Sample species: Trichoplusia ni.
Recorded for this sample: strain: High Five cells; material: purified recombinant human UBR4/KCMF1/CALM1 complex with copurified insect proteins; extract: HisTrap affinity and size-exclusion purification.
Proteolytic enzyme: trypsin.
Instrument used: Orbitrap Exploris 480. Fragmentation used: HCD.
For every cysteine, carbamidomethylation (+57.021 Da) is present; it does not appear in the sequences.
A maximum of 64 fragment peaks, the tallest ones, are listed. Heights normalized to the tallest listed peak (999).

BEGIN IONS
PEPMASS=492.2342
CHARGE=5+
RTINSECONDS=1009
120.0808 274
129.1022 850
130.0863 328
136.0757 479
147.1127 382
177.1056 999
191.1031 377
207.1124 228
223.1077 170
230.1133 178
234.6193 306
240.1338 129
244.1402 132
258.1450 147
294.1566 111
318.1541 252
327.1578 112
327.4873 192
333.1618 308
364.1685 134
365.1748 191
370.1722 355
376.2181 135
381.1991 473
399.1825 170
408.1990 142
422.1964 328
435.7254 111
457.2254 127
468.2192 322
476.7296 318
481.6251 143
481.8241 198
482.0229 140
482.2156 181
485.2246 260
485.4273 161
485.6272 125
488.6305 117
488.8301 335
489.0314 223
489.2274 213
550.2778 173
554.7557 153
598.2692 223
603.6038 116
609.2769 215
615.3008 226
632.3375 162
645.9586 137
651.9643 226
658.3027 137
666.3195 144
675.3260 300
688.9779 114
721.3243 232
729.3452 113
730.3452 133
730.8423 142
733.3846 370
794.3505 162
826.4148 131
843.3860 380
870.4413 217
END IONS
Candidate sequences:
- RSHSFNNHQSYTQHTQQTQK [0.99]
Theoretical neutral mass: 2456.1330 Da
Cleavages seen: 16 of 19
Protein's organism: Trichoplusia ni
Residues whose order the peaks leave open: R1-S2, T12-Q13, T18-Q19
Assigned peaks:
m/z 129.1022: y1-H2O
m/z 136.0757: Y immonium
m/z 381.1991: b3
m/z 147.1127: y1
m/z 843.3860: b7
m/z 191.1031: b3++
m/z 733.3846: y6
m/z 370.1722: b9+++
m/z 488.8301: p-NH3^5
m/z 130.0863: y1-NH3
m/z 422.1964: b7++
m/z 468.2192: TQHT internal
m/z 234.6193: b4++
m/z 675.3260: y11++
m/z 120.0808: F immonium
m/z 721.3243: b12-H2O++
m/z 651.9643: b16+++
m/z 615.3008: b5
m/z 489.0314: p-NH3^5 13C
m/z 598.2692: b10++
m/z 870.4413: y7
m/z 609.2769: b15+++
m/z 489.2274: p-NH3^5 13C2
m/z 327.4873: b8+++
m/z 365.1748: b6++
m/z 482.2156: b8-NH3++
m/z 230.1133: TQ internal
m/z 550.2778: y9++
m/z 399.1825: b10+++
m/z 632.3375: y5
m/z 794.3505: b13++
m/z 554.7557: b9++
m/z 258.1450: y2-NH3
m/z 666.3195: y11-H2O++
m/z 730.8423: y12-NH3++
m/z 376.2181: y3
m/z 364.1685: b3-NH3
m/z 730.3452: y12-H2O++
m/z 244.1402: b2
m/z 488.6305: p-H2O^5
m/z 729.3452: b6
m/z 435.7254: y7++